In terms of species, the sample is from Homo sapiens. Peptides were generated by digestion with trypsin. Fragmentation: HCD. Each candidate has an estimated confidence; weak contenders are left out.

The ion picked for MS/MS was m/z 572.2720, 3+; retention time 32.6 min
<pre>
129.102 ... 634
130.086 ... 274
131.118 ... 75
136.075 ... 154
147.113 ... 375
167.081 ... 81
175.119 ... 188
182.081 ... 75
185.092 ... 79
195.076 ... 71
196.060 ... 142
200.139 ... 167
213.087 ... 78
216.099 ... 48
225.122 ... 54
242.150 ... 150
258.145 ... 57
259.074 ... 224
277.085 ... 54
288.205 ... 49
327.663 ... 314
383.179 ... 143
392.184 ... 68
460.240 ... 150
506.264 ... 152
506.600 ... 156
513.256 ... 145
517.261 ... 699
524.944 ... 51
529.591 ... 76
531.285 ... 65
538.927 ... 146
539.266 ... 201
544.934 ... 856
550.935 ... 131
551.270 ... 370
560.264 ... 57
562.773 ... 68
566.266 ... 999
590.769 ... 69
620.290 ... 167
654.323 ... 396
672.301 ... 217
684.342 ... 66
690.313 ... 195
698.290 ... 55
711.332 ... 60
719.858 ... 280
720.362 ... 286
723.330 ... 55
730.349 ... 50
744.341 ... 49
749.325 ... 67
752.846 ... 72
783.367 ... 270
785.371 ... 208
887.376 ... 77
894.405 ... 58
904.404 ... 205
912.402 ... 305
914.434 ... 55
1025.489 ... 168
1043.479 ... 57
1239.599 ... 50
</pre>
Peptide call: EM(ox)AKDVIEEHGPSEK, 99%
Modified residues: oxidation on M2; Calculated monoisotopic mass: 1713.7880 Da; Precursor mass error: +3.6 ppm; Share of listed intensity explained: 65%; Taxon: Homo sapiens; Observed mass: 1713.794 Da; Residues the ladder does not order: E1-M2, P12-E14
Fragment matches: 147.11: y(1) | 460.24: y(4) | 517.26: y(5) | 654.32: y(6) | 327.66: y(6)^2 | 783.37: y(7) | 392.18: y(7)^2 | 912.40: y(8) | 1025.49: y(9) | 513.26: y(9)^2 | 562.77: y(10)^2 | 1239.60: y(11) | 620.29: y(11)^2 | 684.34: y(12)^2 | 719.86: y(13)^2 | 277.09: b(2) | 690.31: b(6) | 129.10: y(1)-H2O | 130.09: y(1)-NH3 | 258.15: y(2)-H2O | 383.18: y(7)-H2O^2 | 894.41: y(8)-H2O | 213.09: b(2)-CH4SO | 259.07: b(2)-H2O | 672.30: b(6)-H2O | 914.43: b(8)-H2O | 1043.48: b(9)-H2O | 590.77: b(10)-H2O^2 | 711.33: b(13)-H2O^2 | 550.94: parent-CH4SO^3 | 566.27: parent-H2O^3 | 167.08: internal PS-H2O | 185.09: internal PS | 200.14: internal AK | 720.36: y(13)^2 isotope